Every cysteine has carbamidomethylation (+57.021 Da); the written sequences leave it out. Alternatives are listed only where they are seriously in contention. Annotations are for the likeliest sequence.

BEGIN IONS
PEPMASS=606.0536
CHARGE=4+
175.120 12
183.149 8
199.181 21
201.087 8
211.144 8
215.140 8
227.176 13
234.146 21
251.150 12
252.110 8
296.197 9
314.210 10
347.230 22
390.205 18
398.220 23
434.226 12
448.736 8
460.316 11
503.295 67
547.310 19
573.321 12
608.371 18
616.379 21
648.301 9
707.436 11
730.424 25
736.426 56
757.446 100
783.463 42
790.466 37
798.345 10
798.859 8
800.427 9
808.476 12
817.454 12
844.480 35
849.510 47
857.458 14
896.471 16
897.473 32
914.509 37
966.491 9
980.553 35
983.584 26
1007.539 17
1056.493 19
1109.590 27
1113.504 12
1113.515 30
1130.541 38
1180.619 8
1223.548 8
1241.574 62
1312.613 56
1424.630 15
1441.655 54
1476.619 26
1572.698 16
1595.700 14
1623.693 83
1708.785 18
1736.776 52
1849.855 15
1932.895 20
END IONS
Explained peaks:
y2 234.146
internal LLS-H2O 296.197
internal LLS 314.210
y3 347.230
internal LEF 390.205
b8++ 448.736
y4 460.316
b12-NH3++ 648.301
y6 736.426
y7 849.510
b8 896.471
y8 980.553
b9 1056.493
y9 1109.590
b10 1113.515
b11 1241.574
b12 1312.613
b13-NH3 1424.630
b13 1441.655
b14 1572.698
Putative IDs: {"KPLHYAADCGQAEMLEFLLSK": "99%"}
Error: -0.6 ppm | Matched intensity: 35% | Bond coverage: 11 of 20 | Protein match: Myotrophin (mtpn, Q7T2B9) | Location: 37-57

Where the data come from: The sample under study is from Danio rerio. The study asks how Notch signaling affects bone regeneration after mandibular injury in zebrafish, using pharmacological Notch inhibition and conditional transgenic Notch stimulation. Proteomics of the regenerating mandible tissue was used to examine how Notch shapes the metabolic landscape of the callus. Conditions of this sample: material: regenerating mandible tissue. Proteins were digested with trypsin. MS instrument: Q Exactive HF. Fragments with a clear isotope pattern were recalculated as singly charged ions.